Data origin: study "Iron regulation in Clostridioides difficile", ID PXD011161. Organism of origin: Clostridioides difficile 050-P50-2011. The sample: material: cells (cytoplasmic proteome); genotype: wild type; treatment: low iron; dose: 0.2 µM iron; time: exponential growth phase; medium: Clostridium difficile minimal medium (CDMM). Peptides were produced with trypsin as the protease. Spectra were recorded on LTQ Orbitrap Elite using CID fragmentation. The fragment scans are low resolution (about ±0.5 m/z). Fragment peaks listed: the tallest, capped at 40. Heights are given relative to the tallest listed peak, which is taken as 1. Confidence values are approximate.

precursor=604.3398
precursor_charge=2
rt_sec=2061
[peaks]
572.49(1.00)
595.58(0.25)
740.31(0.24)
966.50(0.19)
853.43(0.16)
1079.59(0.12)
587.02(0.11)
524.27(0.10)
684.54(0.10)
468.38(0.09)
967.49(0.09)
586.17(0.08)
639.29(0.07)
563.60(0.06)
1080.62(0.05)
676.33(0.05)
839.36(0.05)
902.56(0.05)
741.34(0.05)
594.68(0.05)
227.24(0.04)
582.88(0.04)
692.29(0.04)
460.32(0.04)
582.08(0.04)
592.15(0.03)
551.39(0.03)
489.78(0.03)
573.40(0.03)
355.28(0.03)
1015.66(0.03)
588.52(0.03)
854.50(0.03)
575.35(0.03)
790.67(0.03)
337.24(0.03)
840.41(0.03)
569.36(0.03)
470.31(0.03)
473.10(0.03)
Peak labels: 524.27 y(4)+ | 639.29 y(5)+ +D | 740.31 y(6)+ +T | 853.43 y(7)+ +L | 966.50 y(8)+ +L | 1079.59 y(9)+ +L | 355.28 b(3)+ +KLL | 468.38 b(4)+ +L | 569.36 b(5)+ +T | 684.54 b(6)+ +D | 337.24 b(3)-H2O+ | 551.39 b(5)-H2O+ | 1015.66 b(9)-H2O+ | 595.58 p-H2O++ | 741.34 y(6)+ isotope | 854.50 y(7)+ isotope | 967.49 y(8)+ isotope | 1080.62 y(9)+ isotope
Assignment: KLLLTDTTM[Oxidation]R
Estimated confidence: high
Calculated monoisotopic mass: 1206.6642 Da; Error: +0.7 ppm; Intensity explained: 47%; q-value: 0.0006; Precursor neutral mass: 1206.665 Da; Residues the ladder does not order: T7-R10